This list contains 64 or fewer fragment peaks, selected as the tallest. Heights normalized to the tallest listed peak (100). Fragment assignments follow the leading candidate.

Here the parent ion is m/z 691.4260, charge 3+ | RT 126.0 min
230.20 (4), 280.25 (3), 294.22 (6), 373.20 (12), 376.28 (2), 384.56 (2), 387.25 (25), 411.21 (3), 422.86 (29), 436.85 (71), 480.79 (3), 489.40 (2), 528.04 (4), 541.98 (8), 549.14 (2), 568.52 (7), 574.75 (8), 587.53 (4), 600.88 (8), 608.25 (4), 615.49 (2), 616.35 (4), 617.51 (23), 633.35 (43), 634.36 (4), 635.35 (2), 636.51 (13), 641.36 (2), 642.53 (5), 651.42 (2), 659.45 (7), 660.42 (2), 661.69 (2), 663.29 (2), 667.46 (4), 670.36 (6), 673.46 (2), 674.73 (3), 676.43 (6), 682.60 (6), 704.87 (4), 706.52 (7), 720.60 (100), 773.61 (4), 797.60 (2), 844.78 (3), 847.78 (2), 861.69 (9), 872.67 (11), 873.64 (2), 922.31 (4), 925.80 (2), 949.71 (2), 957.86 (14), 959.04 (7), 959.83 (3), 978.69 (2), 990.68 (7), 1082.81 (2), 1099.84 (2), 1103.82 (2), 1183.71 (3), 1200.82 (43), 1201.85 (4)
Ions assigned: 387.25 is b(2)^2+ | 436.85 is b(3)^2+ | 541.98 is b(5)^2+ | 587.53 is b(1) | 600.88 is y(9)^2+ | 617.51 is b(10)^3+ | 633.35 is y(6) | 634.36 is y(6) iso1 | 636.51 is b(11)^3+ | 720.60 is b(6)^2+ | 773.61 is b(2) | 844.78 is a(3) | 861.69 is b(9)^2+ | 872.67 is b(3) | 873.64 is b(3) iso1 | 925.80 is b(10)^2+ | 990.68 is y(7) | 1082.81 is b(5) | 1103.82 is y(8) | 1200.82 is y(9) | 1201.85 is y(9) iso1
Hits:
  (+229.16)-K(+229.16)WVPIK(+229.16)PGQQGF	99%
Chemical formula: C91[13C]12H161N20[15N]3O21
Theoretical neutral mass: 2071.2551 Da
Explained intensity: 66%
Bonds covered: 9 of 11
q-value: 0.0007
Source protein: Ena/VASP-like protein (EVL, Q9UI08)
Taxon: Homo sapiens
Specificity: one end was not made by the enzyme
Order not shown by the fragments: P7-Q9

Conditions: The specimen is from Homo sapiens. Sample conditions: run type: fraction series; strain: Jurkat; material: cells; health: T-cell acute lymphoblastic leukemia cell line; time: 4 hours; tmt channels: vehicle (DMSO) x3, ALV1 1 µM, ALV2 1 µM; fraction: 18. The peptides result from digestion with trypsin. Instrument used: Orbitrap Fusion Lumos. Fragmentation used: CID. Fragment tolerance: 0.5 m/z.